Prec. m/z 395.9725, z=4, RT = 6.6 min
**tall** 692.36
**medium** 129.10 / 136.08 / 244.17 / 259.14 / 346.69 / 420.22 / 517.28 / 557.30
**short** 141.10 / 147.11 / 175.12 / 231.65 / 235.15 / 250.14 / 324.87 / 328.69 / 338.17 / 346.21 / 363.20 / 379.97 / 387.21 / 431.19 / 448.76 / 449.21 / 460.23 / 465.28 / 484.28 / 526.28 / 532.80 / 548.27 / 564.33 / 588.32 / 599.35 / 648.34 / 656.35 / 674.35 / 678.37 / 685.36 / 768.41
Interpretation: M(ox)KLHELKPAPGSTR - 0.99
Calculated mass: 1579.8504 Da
Mass error: +6.6 ppm
Bond coverage: 7 of 13
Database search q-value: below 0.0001
From protein: Large ribosomal subunit protein uL15 (rplO, A0A8S0X3J8)
Position in protein: 1-14
Order taken from the database: M1-H4, E5-L6, P8-A9, S12-T13
Explained peaks:
* 175.12 = y1
* 250.14 = y5-H2O²⁺
* 259.14 = y5²⁺
* 363.20 = y3
* 379.97 = prec-CH4SO⁴⁺
* 420.22 = y4
* 448.76 = b7²⁺
* 517.28 = y5
* 526.28 = b4
* 532.80 = b9²⁺
* 685.36 = y7
* 768.41 = b6

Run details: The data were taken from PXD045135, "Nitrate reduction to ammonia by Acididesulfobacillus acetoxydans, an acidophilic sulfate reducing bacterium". The sample was prepared from Acididesulfobacillus acetoxydans. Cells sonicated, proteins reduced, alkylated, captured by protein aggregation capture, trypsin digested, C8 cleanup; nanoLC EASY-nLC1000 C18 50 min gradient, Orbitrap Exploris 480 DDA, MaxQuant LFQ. The sample: strain: DSM 29876; material: cells; medium: anoxic basal medium with glycerol and yeast extract; time: mid-exponential phase; treatment: sulfate as electron acceptor (20 mM sulfate). Digestion of the proteins employed trypsin. Instrument: Orbitrap Exploris 480; fragmentation: HCD.